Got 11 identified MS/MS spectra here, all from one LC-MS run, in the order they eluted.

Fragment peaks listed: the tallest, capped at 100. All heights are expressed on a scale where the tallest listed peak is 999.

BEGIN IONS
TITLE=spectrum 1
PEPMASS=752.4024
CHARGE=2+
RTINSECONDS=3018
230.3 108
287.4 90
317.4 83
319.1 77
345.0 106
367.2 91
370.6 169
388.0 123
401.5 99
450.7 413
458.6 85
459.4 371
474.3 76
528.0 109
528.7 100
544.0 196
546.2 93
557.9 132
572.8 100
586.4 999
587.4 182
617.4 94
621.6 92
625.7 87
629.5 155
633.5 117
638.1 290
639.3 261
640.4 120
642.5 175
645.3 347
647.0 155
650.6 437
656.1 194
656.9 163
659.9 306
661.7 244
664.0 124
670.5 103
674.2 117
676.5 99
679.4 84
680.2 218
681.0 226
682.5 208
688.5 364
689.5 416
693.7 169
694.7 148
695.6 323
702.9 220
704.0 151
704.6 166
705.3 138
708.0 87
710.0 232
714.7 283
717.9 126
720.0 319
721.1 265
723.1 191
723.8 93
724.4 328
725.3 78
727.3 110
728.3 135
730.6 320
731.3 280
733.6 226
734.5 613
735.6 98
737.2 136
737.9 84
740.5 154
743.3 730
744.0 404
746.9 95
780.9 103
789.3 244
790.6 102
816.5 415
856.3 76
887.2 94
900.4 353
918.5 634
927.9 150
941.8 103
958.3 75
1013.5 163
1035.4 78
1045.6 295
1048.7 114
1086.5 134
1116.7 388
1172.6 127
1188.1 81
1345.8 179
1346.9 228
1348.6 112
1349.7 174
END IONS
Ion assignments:
| m/z | ion |
|---|---|
| 319.1 | y3 +SGR |
| 586.4 | y6 +PAV |
| 816.5 | y8 +TE |
| 1045.6 | y11 +SAA |
| 1116.7 | y12 +A |
| 459.4 | b3 +[TMT6plex]-SAA |
| 617.4 | b5 +SA |
| 688.5 | b6 +A |
| 918.5 | b8 +TE |
| 743.3 | precursor-H2O++ |
| 587.4 | y6 isotope |
Proposed sequence: [TMT6plex]-SAASAATEPAVSGR
Est. probability: 0.99
Modified residues: a TMT 6/10/11-plex tag on the N-terminus
Precursor mass error: +0.7 ppm
Cleavages seen: 6 of 13

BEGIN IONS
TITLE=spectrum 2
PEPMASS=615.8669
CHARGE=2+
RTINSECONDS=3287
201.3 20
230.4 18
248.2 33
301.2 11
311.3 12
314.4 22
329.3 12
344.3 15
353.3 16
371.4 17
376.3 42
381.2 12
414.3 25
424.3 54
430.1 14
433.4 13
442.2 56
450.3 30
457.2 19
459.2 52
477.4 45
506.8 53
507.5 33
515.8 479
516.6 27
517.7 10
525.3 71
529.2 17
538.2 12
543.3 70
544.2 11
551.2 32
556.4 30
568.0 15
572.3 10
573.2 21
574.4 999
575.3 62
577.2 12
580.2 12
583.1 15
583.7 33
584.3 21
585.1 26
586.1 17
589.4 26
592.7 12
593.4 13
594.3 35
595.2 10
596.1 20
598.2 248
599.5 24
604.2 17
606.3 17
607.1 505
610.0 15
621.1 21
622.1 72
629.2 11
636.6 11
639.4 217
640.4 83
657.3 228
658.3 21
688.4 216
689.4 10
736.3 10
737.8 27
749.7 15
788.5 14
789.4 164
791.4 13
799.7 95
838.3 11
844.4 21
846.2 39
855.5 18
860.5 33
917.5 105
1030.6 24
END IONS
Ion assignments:
| m/z | ion |
|---|---|
| 376.3 | y1 +K[TMT6plex] |
| 477.4 | y2 +T |
| 574.4 | y3 +P |
| 688.4 | y4 +N |
| 789.4 | y5 +T |
| 860.5 | y6 +A |
| 917.5 | y7 +G |
| 1030.6 | y8 +I |
| 515.8 | y8++ |
| 442.2 | b5 |
| 543.3 | b6 +T |
| 657.3 | b7 +N |
| 424.3 | b5-H2O |
| 525.3 | b6-H2O |
| 639.4 | b7-H2O |
| 414.3 | a5 |
| 607.1 | precursor-H2O++ |
| 544.2 | b6 isotope |
| 575.3 | y3 isotope |
| 640.4 | b7-H2O isotope |
| 658.3 | b7 isotope |
| 689.4 | y4 isotope |
Proposed sequence: TVIGATNPTK[TMT6plex]
Est. probability: 0.99
Modified residues: a TMT 6/10/11-plex tag on K10
Precursor mass error: +0.8 ppm
Cleavages seen: 8 of 9

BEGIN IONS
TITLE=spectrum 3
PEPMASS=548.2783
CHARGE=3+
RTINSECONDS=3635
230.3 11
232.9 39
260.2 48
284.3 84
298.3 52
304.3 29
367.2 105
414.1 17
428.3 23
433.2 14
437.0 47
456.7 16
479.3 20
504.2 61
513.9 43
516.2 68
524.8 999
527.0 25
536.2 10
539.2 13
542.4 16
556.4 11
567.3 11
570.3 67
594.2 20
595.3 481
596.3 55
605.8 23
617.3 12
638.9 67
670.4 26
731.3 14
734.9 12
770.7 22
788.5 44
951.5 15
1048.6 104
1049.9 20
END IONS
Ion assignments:
| m/z | ion |
|---|---|
| 304.3 | y2 +Q[Deamidated]R |
| 504.2 | y4 +AE |
| 788.5 | y7 +GNL |
| 951.5 | y8 +Y |
| 1048.6 | y9 +P |
| 524.8 | y9++ |
| 638.9 | y11++ +PM |
| 367.2 | b1 +[TMT6plex]-H |
| 232.9 | b2++ +P |
| 595.3 | b3 +M |
| 298.3 | b3++ |
| 428.3 | b5++ +PY |
| 513.9 | b7++ +GN |
| 570.3 | b8++ +L |
| 605.8 | b9++ +A |
| 670.4 | b10++ +E |
| 596.3 | b3 isotope |
Proposed sequence: [TMT6plex]-HPMPYGNLAEQ[Deamidated]R
Est. probability: 0.99
Modified residues: a TMT 6/10/11-plex tag on the N-terminus and deamidation on Q11
Precursor mass error: -0.3 ppm
Cleavages seen: 9 of 11

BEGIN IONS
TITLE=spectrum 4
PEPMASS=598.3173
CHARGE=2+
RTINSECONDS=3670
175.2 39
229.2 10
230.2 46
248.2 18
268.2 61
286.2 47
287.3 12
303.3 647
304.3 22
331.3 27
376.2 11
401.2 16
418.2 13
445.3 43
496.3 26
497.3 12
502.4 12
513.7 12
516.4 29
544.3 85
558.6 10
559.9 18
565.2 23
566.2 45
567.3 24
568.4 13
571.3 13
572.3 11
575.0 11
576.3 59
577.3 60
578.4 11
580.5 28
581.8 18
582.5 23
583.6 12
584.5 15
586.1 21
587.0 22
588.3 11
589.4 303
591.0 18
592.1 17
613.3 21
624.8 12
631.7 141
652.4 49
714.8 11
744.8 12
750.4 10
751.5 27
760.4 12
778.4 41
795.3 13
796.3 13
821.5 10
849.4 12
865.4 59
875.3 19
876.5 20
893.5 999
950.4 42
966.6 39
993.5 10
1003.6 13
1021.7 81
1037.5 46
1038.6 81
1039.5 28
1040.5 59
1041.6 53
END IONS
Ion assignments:
| m/z | ion |
|---|---|
| 175.2 | y1 +R |
| 652.4 | y6 |
| 751.5 | y7 +V |
| 331.3 | b1 +[TMT6plex]-T |
| 445.3 | b2 +N |
| 544.3 | b3 +V |
| 631.7 | b4 +S |
| 778.4 | b5 +F |
| 893.5 | b6 +D |
| 950.4 | b7 +G |
| 1021.7 | b8 +A |
| 286.2 | y3-NH3 |
| 613.3 | b4-H2O |
| 516.4 | a3 |
| 303.3 | y3 or a1 |
| 589.4 | precursor-H2O++ |
Proposed sequence: [TMT6plex]-TNVSFDGAR
Est. probability: 0.99
Modified residues: a TMT 6/10/11-plex tag on the N-terminus
Precursor mass error: +0.4 ppm
Cleavages seen: 8 of 8

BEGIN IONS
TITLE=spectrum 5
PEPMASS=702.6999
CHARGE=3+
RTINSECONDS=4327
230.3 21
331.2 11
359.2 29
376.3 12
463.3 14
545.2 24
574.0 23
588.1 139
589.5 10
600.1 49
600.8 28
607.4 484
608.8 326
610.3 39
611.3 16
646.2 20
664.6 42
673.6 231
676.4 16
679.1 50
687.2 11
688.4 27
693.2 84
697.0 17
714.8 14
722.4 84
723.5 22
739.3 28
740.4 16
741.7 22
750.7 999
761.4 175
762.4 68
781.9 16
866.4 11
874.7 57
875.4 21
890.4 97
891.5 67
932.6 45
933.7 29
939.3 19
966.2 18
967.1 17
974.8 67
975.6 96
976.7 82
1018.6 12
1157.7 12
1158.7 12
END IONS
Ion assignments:
| m/z | ion |
|---|---|
| 376.3 | y1 +K[TMT6plex] |
| 607.4 | y4 +GSS |
| 722.4 | y5 +N[Deamidated] |
| 932.6 | y7 +PI |
| 608.8 | y9++ +QR |
| 673.6 | y10++ +E |
| 874.7 | y13++ +WTD |
| 359.2 | b1 +[TMT6plex]-E |
| 646.2 | b3 +WT |
| 761.4 | b4 +D |
| 890.4 | b5 +E |
| 588.1 | b7++ +QR |
| 693.2 | b9++ +PI |
| 750.7 | b10++ +N[Deamidated] |
| 723.5 | y5 isotope |
| 762.4 | b4 isotope |
| 891.5 | b5 isotope |
| 933.7 | y7 isotope |
Proposed sequence: [TMT6plex]-EWTDEQRPIN[Deamidated]GSSK[TMT6plex]
Est. probability: 0.99
Modified residues: a TMT 6/10/11-plex tag on the N-terminus, deamidation on N10 and a TMT 6/10/11-plex tag on K14
Precursor mass error: -0.8 ppm
Cleavages seen: 8 of 13

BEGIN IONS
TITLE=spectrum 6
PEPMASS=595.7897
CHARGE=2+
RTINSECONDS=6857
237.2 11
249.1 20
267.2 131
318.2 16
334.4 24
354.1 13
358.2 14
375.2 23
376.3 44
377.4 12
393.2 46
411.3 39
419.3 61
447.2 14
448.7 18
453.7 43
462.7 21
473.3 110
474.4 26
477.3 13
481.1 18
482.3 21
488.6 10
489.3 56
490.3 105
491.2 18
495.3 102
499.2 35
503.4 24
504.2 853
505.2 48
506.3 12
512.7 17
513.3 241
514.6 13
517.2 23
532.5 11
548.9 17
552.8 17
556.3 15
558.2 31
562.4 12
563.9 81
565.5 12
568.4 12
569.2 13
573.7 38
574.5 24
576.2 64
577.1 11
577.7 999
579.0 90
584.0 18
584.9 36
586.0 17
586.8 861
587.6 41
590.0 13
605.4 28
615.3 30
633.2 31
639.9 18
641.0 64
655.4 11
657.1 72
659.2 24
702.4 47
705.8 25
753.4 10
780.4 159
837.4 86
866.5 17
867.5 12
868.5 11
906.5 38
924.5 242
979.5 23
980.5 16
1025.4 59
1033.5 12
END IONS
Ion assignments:
| m/z | ion |
|---|---|
| 267.2 | y2 +TF |
| 411.3 | y4 +GS |
| 702.4 | y7 +SGF |
| 489.3 | b2 +[TMT6plex]-QM |
| 576.2 | b3 +S |
| 633.2 | b4 +G |
| 780.4 | b5 +F |
| 837.4 | b6 +G |
| 924.5 | b7 +S |
| 1025.4 | b8 +T |
| 393.2 | y4-H2O |
| 906.5 | b7-H2O |
| 605.4 | a4 |
| 586.8 | precursor-H2O++ |
| 577.1 | b3 isotope |
Proposed sequence: [TMT6plex]-QMSGFGSTF
Est. probability: 0.99
Modified residues: a TMT 6/10/11-plex tag on the N-terminus
Precursor mass error: +0.7 ppm
Cleavages seen: 7 of 8

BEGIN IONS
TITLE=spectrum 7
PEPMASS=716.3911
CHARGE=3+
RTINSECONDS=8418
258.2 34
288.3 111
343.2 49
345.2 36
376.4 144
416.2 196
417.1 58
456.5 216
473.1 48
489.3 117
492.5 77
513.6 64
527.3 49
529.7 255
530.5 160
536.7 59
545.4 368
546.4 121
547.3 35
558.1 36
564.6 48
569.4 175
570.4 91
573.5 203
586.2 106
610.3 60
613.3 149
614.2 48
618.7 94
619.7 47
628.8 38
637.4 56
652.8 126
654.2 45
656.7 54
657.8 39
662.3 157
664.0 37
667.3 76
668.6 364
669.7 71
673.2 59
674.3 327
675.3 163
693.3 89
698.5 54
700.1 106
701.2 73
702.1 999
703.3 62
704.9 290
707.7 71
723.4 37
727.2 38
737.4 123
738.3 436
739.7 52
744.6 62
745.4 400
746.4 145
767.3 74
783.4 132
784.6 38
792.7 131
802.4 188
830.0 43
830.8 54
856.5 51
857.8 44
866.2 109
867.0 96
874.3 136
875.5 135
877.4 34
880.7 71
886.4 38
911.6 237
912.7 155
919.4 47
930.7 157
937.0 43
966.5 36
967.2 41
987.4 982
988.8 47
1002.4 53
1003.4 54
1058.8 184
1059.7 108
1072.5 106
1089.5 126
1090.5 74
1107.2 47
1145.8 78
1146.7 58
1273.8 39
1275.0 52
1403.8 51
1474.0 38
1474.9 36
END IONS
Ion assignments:
| m/z | ion |
|---|---|
| 288.3 | y2 +IR |
| 416.2 | y3 +Q |
| 674.3 | y5 +Q[Deamidated]E |
| 745.4 | y6 +A |
| 874.3 | y7 +E |
| 1002.4 | y8 +Q |
| 1089.5 | y9 +S |
| 618.7 | y10++ +F |
| 343.2 | b1 +[TMT6plex]-I |
| 569.4 | b3 +LI |
| 668.6 | b4 +V |
| 783.4 | b5 +D |
| 911.6 | b6 +Q |
| 1058.8 | b7 +F |
| 1145.8 | b8 +S |
| 573.5 | b8++ |
| 1273.8 | b9 +Q |
| 637.4 | b9++ |
| 702.1 | b10++ +E |
| 1474.0 | b11 +A |
| 737.4 | b11++ |
| 802.4 | b12++ +Q[Deamidated] |
| 866.2 | b13++ +E |
| 930.7 | b14++ +Q |
| 987.4 | b15++ +I |
| 527.3 | y4-H2O |
| 856.5 | y7-H2O |
| 1072.5 | y9-NH3 |
| 456.5 | b2 or b6++ |
| 545.4 | y4 or y9++ |
| 417.1 | y3 isotope |
| 669.7 | b4 isotope |
| 675.3 | y5 isotope |
| 746.4 | y6 isotope |
| 784.6 | b5 isotope |
| 912.7 | b6 isotope |
| 1059.7 | b7 isotope |
| 1090.5 | y9 isotope |
| 1146.7 | b8 isotope |
| 1474.9 | b11 isotope |
Proposed sequence: [TMT6plex]-ILIVDQFSQEAQ[Deamidated]EQIR
Est. probability: 0.90
Also possible: [TMT6plex]-ILIVDQFSQEAQEQ[Deamidated]IR (0.05)
Positional isomers that this scan does not fully resolve.
Modified residues: a TMT 6/10/11-plex tag on the N-terminus and deamidation on Q12
Precursor mass error: +1.9 ppm
Cleavages seen: 14 of 15

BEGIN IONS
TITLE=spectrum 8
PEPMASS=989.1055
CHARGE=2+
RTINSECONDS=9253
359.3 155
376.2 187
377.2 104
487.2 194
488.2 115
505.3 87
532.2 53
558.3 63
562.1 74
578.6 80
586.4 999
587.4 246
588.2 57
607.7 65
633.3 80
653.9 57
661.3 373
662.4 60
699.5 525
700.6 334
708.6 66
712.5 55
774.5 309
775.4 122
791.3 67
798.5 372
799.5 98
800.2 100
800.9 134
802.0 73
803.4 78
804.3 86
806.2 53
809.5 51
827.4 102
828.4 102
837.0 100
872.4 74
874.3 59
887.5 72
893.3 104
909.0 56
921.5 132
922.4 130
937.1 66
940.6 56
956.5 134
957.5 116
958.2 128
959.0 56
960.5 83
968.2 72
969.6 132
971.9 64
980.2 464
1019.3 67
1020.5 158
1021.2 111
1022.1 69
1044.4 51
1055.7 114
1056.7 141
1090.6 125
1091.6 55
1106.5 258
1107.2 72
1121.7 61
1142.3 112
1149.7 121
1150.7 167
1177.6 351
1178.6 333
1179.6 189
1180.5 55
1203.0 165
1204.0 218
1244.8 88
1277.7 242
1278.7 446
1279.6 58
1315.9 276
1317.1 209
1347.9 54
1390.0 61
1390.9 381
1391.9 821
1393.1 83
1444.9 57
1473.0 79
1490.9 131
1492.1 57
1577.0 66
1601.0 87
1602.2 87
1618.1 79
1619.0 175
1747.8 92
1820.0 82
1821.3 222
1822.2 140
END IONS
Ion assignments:
| m/z | ion |
|---|---|
| 376.2 | y1 +K[TMT6plex] |
| 586.4 | y3 +PL |
| 699.5 | y4 +L |
| 956.5 | y6 +EQ |
| 1055.7 | y7 +V |
| 1315.9 | y9 +LF |
| 377.2 | b1 +[TMT6plex]-F |
| 505.3 | b2 +Q |
| 661.3 | b4 +GV |
| 774.5 | b5 +L |
| 921.5 | b6 +F |
| 1020.5 | b7 +V |
| 1149.7 | b8 +E |
| 1277.7 | b9 +Q |
| 1390.9 | b10 +L |
| 1601.0 | b12 +PL |
| 359.3 | y1-NH3 |
| 809.5 | y5-H2O |
| 487.2 | b2-H2O |
| 633.3 | a4 |
| 1121.7 | a8 |
| 587.4 | y3 isotope |
| 662.4 | b4 isotope |
| 775.4 | b5 isotope |
| 1317.1 | y9 isotope |
| 1602.2 | b12 isotope |
Proposed sequence: [TMT6plex]-FQGVLFVEQLPLK[TMT6plex] at M+1
Est. probability: 0.99
Modified residues: a TMT 6/10/11-plex tag on the N-terminus and a TMT 6/10/11-plex tag on K13
Cleavages seen: 10 of 12

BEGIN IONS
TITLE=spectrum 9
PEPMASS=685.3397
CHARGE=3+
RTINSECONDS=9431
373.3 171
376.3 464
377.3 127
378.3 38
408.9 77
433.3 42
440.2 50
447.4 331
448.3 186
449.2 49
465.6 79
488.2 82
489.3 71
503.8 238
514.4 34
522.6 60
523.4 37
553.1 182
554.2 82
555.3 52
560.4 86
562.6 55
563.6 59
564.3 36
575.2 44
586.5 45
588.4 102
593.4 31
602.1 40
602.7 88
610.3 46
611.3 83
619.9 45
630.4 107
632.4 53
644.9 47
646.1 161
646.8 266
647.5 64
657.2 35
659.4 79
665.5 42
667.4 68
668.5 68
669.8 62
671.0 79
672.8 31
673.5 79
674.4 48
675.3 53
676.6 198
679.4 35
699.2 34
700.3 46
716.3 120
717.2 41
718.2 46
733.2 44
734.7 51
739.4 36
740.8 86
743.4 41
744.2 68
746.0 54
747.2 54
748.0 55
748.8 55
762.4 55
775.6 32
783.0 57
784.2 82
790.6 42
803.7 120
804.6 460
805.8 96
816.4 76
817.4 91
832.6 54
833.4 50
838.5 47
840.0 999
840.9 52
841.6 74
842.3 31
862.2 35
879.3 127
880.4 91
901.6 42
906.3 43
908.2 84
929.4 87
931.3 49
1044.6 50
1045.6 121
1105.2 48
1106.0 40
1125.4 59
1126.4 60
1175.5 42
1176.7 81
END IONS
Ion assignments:
| m/z | ion |
|---|---|
| 373.3 | y3 +PTR |
| 488.2 | y4 +D |
| 716.3 | y6 +NN |
| 879.3 | y7 +Y |
| 1125.4 | y9 +DM |
| 630.4 | b3 +[TMT6plex]-IWT |
| 816.4 | b4 +W |
| 929.4 | b5 +L |
| 1044.6 | b6 +D |
| 1175.5 | b7 +M |
| 588.4 | b7++ |
| 784.2 | b10++ +YNN |
| 717.2 | y6 isotope |
| 880.4 | y7 isotope |
Proposed sequence: [TMT6plex]-IWTWLDMYNNDPTR
Est. probability: 0.90
Modified residues: a TMT 6/10/11-plex tag on the N-terminus
Precursor mass error: +2.1 ppm
Cleavages seen: 8 of 13

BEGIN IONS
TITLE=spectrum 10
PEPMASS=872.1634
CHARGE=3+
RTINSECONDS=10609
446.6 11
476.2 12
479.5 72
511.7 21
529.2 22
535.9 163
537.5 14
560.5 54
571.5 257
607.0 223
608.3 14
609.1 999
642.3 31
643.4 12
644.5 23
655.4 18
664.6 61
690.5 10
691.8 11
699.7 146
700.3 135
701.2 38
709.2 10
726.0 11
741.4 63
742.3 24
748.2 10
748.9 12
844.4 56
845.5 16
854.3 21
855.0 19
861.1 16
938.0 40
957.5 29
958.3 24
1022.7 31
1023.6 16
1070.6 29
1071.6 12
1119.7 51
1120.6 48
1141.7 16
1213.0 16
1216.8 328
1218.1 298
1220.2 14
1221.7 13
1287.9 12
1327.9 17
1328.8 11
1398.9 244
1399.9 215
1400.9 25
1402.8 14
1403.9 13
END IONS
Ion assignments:
| m/z | ion |
|---|---|
| 741.4 | y7 |
| 854.3 | y8 +L |
| 1022.7 | y10 +PA |
| 511.7 | y10++ |
| 560.5 | y11++ +P |
| 1216.8 | y12 +P |
| 609.1 | y12++ |
| 642.3 | b4 |
| 844.4 | b6 +SD |
| 957.5 | b7 +L |
| 1070.6 | b8 +L |
| 535.9 | b8++ |
| 571.5 | b9++ +A |
| 607.0 | b10++ +A |
| 1398.9 | b12 +DA |
| 699.7 | b12++ |
| 643.4 | b4 isotope |
| 742.3 | y7 isotope |
| 845.5 | b6 isotope |
| 1023.6 | y10 isotope |
| 1071.6 | b8 isotope |
| 1399.9 | b12 isotope |
Proposed sequence: [TMT6plex]-DALLSDLLAADAPPPALPDGLLAR
Est. probability: 0.99
Modified residues: a TMT 6/10/11-plex tag on the N-terminus
Precursor mass error: +3.9 ppm
Cleavages seen: 11 of 23

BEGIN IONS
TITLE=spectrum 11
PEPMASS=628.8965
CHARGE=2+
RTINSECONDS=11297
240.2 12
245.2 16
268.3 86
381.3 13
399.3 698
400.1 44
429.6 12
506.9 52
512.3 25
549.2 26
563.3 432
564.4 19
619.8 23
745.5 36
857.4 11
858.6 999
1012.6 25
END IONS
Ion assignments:
| m/z | ion |
|---|---|
| 245.2 | y2 +LL |
| 399.3 | y4 +PG |
| 512.3 | y5 +I |
| 745.5 | b5 |
| 858.6 | b6 +I |
| 1012.6 | b8 +PG |
| 381.3 | y4-H2O |
| 619.8 | precursor-H2O++ |
Proposed sequence: [TMT6plex]-LASLMIPGLL
Est. probability: 0.90
Modified residues: a TMT 6/10/11-plex tag on the N-terminus
Precursor mass error: +0.6 ppm
Cleavages seen: 3 of 9

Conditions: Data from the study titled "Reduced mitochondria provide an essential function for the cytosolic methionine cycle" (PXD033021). Species sampled: Paratrimastix pyriformis. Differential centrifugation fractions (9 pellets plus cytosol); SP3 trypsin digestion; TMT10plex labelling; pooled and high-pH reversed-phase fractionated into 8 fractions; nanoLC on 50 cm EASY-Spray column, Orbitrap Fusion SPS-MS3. Recorded for this sample: material: cells; tmt channels: differential centrifugation subcellular fractions (LOPIT). Proteolysis was carried out with trypsin. Which instrument and fragmentation? Orbitrap Fusion and CID. The fragment scans are low resolution (about ±0.5 m/z).